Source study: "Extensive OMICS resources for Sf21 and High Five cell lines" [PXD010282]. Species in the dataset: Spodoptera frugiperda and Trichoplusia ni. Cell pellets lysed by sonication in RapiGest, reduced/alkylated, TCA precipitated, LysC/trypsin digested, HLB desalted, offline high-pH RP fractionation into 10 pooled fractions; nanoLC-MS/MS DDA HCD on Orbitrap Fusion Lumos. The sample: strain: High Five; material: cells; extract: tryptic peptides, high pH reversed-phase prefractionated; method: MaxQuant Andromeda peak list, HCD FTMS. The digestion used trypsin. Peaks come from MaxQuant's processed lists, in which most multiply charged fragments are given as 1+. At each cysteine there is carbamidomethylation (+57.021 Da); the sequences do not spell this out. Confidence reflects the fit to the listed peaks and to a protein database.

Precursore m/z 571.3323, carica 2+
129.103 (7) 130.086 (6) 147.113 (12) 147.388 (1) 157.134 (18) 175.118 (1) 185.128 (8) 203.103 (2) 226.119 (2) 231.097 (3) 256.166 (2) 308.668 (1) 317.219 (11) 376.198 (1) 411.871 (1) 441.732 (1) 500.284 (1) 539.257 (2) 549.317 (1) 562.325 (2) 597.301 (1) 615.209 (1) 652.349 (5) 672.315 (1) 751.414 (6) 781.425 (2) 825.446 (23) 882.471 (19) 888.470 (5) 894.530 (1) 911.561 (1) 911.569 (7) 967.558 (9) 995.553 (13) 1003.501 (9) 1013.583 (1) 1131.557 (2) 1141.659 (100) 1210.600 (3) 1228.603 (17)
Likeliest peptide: TELRLPDGLK [98%]
Chemical formula: C50H88N14O16; Monoisotopic mass: 1140.6503 Da; From protein: Myelin expression factor 2 isoform X1 (LOC113503358, A0A7E5WK18); Residues: 299-308; Species: Trichoplusia ni; Neutral mass: 1140.650 Da; Residues whose order the peaks leave open: T1-E2, L3-R4, L5-D7
Marked peaks:
y1-H2O: 129.10
y1-NH3: 130.09
y1: 147.11
a2: 203.10
b2: 231.10
y3: 317.22
b8^2+: 441.73
b4: 500.28
precursor-H2O^2+: 562.33
b7: 825.45
b8: 882.47
y8: 911.57
a9: 967.56
b9: 995.55
precursor: 1141.66